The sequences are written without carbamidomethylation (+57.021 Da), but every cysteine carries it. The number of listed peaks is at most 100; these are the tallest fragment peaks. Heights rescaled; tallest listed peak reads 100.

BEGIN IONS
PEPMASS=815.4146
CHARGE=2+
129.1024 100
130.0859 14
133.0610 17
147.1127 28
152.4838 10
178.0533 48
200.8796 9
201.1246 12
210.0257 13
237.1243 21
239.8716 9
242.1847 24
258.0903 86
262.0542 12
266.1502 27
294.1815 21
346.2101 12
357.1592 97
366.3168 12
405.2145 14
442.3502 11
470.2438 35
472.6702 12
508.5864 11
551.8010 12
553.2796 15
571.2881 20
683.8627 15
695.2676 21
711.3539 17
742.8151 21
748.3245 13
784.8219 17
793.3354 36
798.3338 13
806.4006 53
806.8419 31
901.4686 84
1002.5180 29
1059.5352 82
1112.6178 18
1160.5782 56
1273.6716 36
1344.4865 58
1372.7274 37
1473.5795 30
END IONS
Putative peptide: PCVLTGTPESIEQAK
How sure: 99%
PTMs: only the fixed ones; Precursor mass error: +4.1 ppm; Share of listed intensity explained: 59%; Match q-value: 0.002; Protein: Far upstream element-binding protein 3 (FUBP3, Q96I24); Protein's organism: Homo sapiens; Measured neutral mass: 1628.815 Da; Stretches of unproven order: P1-C2, P8-E12, Q13-A14
Fragment ions: 129.1024 y1-H2O | 130.0859 y1-NH3 | 147.1127 y1 | 201.1246 y2-NH3 | 258.0903 b2 | 346.2101 y3 | 357.1592 b3 | 470.2438 b4 | 553.2796 b5-H2O | 571.2881 b5 | 711.3539 b7-H2O | 806.4006 prec-H2O^2+ | 901.4686 y8 | 1002.5180 y9 | 1059.5352 y10 | 1160.5782 y11 | 1273.6716 y12 | 1372.7274 y13

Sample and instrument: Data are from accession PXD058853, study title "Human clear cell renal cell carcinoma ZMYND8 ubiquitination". The sample was prepared from Homo sapiens. Sample details: strain: HEK293T; material: cell lysate immunoprecipitate; genotype: overexpression of tagged ZMYND8, ubiquitin and SPOP. Proteins were digested with trypsin. The spectra were recorded on LTQ Orbitrap Elite. Where isotope peaks gave a fragment's charge, it was converted to its singly charged m/z.